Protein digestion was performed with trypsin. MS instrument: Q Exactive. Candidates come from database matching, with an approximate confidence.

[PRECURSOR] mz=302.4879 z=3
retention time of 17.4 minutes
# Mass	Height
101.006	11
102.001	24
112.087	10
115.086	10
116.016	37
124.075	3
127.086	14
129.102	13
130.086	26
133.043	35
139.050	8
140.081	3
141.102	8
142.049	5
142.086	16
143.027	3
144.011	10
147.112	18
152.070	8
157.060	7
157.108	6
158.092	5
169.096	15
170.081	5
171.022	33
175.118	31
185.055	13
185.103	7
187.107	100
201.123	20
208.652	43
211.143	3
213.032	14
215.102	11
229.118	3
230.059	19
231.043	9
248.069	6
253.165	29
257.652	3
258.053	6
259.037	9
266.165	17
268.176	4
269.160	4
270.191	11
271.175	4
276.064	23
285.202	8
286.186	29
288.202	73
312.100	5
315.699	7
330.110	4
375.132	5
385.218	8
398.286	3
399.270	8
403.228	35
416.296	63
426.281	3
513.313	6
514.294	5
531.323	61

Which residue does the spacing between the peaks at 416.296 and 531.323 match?
Measured gap 115.027 versus residue mass 115.027: a match to aspartate (D).

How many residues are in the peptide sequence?
Length: 7 residues.

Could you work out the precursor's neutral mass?
Using (m/z − 1.00728) × 3, the mass is 904.442 Da.

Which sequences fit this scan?
C(cam)DVDIRK
Confidence: 0.98

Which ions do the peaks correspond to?
147.112: y1; 416.296: y3; 208.652: y3(2+); 531.323: y4; 266.165: y4(2+); 315.699: y5(2+); 276.064: b2; 375.132: b3; 129.102: y1-18; 130.086: y1-17; 285.202: y2-18; 286.186: y2-17; 398.286: y3-18; 399.270: y3-17; 513.313: y4-18; 514.294: y4-17; 257.652: y4-17(2+); 258.053: b2-18; 133.043: a1; 248.069: a2; 385.218: internal-DIR; 112.087: imm. R-17

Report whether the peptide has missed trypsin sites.
1: after R6.